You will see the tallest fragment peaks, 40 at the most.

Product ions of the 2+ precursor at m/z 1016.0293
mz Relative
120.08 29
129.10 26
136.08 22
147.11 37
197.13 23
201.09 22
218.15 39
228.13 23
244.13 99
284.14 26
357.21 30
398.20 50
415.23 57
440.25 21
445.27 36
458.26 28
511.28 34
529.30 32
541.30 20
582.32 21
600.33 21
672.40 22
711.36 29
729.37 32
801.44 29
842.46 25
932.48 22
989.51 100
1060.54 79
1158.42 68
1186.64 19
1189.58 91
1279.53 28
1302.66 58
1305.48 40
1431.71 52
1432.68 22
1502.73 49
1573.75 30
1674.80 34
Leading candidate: SGVITAAELEAGMENLNLAK
Posterior probability: 99%
Modifications: none; Calculated mass: 2030.0354 Da; Error: +4.3 ppm; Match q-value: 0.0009; Order not shown by the fragments: S1-V3, N15-L16, N17-L18
Explained peaks:
989.51 y9
244.13 b3
1189.58 y11
1060.54 y10
1302.66 y12
1431.71 y13
1502.73 y14
218.15 y2
147.11 y1
445.27 y4
511.28 b6-18
729.37 b8
529.30 b6
357.21 b4
801.44 y7
711.36 b8-18
458.26 b5
129.10 y1-18
842.46 b9
228.13 NL internal
672.40 y6
932.48 y8
201.09 AE internal
600.33 b7
582.32 b7-18
440.25 b5-18

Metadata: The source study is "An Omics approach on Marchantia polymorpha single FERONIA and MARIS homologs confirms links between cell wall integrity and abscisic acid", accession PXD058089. The specimen is from Marchantia polymorpha. The protease here was trypsin. Note that the data were acquired on Q Exactive Plus with HCD fragmentation.